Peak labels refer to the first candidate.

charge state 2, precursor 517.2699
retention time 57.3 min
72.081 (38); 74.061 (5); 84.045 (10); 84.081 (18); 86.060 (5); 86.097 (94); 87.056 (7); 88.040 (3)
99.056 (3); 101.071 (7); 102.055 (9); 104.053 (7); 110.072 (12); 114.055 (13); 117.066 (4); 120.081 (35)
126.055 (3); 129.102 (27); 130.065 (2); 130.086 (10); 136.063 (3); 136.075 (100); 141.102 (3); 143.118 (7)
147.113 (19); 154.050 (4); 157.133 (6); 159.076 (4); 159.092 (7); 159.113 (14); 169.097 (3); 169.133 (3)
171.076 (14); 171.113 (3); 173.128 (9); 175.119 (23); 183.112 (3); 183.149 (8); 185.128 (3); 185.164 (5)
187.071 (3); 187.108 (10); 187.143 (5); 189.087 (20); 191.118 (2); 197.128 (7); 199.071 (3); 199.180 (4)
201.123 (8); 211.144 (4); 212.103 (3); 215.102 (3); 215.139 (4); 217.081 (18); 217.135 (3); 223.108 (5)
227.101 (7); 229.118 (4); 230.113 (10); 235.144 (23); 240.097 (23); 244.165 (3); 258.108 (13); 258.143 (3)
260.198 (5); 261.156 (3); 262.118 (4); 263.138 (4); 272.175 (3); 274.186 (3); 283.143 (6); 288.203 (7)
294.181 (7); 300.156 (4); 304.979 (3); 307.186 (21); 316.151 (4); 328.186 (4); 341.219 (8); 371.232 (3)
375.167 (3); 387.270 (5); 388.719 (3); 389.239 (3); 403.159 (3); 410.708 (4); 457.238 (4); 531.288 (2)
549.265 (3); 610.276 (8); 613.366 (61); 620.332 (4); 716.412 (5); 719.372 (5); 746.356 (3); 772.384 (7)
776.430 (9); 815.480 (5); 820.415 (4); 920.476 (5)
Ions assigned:
136.075: Y immonium
86.097: L/I immonium
613.366: y5
72.081: V immonium
175.119: y1
240.097: b3-H2O
307.186: y5++
171.076: b2
114.055: b1
258.108: b3
84.045: E-H2O immonium
230.113: a3
102.055: E immonium
776.430: y6
227.101: int. PE
86.060: a1
387.270: y3
920.476: y8
274.186: y2
388.719: y6++
403.159: b4-H2O
Top hit: (ac)-AGSYPEIVR
Reliability: 0.99
Modified residues: acetylation on the N-terminus | Theoretical neutral mass: 1032.5240 Da | Cleavages seen: 7 of 8

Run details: enzyme=trypsin. Instrument and fragmentation method: Q Exactive HF-X, HCD.